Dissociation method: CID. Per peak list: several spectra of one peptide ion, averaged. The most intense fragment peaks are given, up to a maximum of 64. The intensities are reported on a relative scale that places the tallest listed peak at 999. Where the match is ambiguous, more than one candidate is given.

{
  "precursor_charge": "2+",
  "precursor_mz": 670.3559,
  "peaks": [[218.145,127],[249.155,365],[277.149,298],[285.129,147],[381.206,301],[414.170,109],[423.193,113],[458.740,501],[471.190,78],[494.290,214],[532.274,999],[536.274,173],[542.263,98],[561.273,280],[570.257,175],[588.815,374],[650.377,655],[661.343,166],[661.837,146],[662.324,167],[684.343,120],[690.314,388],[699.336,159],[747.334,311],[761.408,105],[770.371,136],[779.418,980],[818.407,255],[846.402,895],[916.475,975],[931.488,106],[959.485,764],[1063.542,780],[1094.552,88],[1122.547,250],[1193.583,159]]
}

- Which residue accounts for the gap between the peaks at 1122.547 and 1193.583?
  A residue mass of 71.037, that of alanine (A), matches the observed gap of 71.036.

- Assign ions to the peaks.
    532.27 y9(2+)
  779.42 y7
  916.48 y8
  846.40 b7
  1063.54 y9
  959.49 b8
  650.38 y6
  458.74 y8(2+)
  690.31 b5
  588.82 y10(2+)
  249.16 a2
  747.33 b6
  381.21 y3
  277.15 b2
  561.27 b4
  818.41 a7
  1122.55 b9
  494.29 y4
  662.32 a5
  661.34 parent-H2O(2+)
  1193.58 b10
  285.13 internal-FH
  661.84 parent-NH3(2+)
  218.15 y2
  423.19 internal-HEGV
  414.17 internal-FHE
  931.49 a8
  761.41 y7-H2O
  1094.55 a9
  471.19 internal-FHEG

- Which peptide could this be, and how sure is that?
  YLFHEGVLYAK
Confidence: very strong, 99%
Alternatives: none close

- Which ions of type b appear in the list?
  b2, b4, b5, b6, b7, b8, b9 and b10.

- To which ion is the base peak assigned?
  m/z 532.274 is y9(2+): the last 9 residues (FHEGVLYAK), charge 2+.

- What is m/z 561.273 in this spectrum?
  That peak, m/z 561.273, is b4: the first 4 residues (YLFH), charge 1+.

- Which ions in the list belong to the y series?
  y2, y3, y4, y6, y7, y8, y9 and y10.